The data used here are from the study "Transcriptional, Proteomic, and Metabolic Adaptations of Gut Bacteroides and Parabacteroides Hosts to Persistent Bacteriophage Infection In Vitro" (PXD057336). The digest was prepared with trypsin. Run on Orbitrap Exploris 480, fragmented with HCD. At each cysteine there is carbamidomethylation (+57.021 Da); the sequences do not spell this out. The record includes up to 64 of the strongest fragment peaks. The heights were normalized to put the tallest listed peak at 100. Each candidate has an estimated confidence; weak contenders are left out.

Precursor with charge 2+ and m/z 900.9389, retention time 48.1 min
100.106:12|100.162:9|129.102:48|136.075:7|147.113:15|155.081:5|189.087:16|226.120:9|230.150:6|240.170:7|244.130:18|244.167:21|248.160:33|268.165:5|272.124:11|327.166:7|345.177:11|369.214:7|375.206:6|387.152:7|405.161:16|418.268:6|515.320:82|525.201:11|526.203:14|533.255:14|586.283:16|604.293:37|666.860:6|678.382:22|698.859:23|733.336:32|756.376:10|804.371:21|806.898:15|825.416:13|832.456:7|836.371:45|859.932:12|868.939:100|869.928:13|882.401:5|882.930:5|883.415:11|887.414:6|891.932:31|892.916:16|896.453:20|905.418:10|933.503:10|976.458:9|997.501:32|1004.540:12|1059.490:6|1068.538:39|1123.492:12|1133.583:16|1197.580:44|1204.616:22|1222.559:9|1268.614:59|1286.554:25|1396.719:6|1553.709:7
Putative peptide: STTDKAEATAM[+15.9949]YPGITK (99%)
PTMs: oxidation on M11
Formula: C76H125N19O29S
Monoisotopic mass: 1799.8611 Da
Mass error: +1.2 ppm
Species: Bacteroides intestinalis
Order not shown by the fragments: S1-T2, G14-I15
Fragment assignments: 147.11: y1 | 248.16: y2 | 418.27: y4 | 515.32: y5 | 678.38: y6 | 825.42: y7 | 896.45: y8 | 997.50: y9 | 1068.54: y10 | 1197.58: y11 | 1268.61: y12 | 1396.72: y13 | 698.86: y13++ | 756.38: y14++ | 806.90: y15++ | 189.09: b2 | 405.16: b4 | 533.26: b5 | 604.29: b6 | 733.34: b7 | 804.37: b8 | 905.42: b9 | 976.46: b10 | 1123.49: b11 | 1286.55: b12 | 1553.71: b15 | 129.10: y1-H2O | 230.15: y2-H2O | 832.46: y8-CH4SO | 933.50: y9-CH4SO | 1004.54: y10-CH4SO | 1133.58: y11-CH4SO | 1204.62: y12-CH4SO | 666.86: y13-CH4SO++ | 272.12: b3-H2O | 387.15: b4-H2O | 586.28: b6-H2O | 887.41: b9-H2O | 1059.49: b11-CH4SO | 1222.56: b12-CH4SO | 868.94: p-CH4SO++ | 891.93: p-H2O++ | 155.08: int PG | 244.13: int DK | 268.17: int PGI | 327.17: int TDK-H2O | 345.18: int TDK | 369.21: int PGIT | 136.08: Imm-Y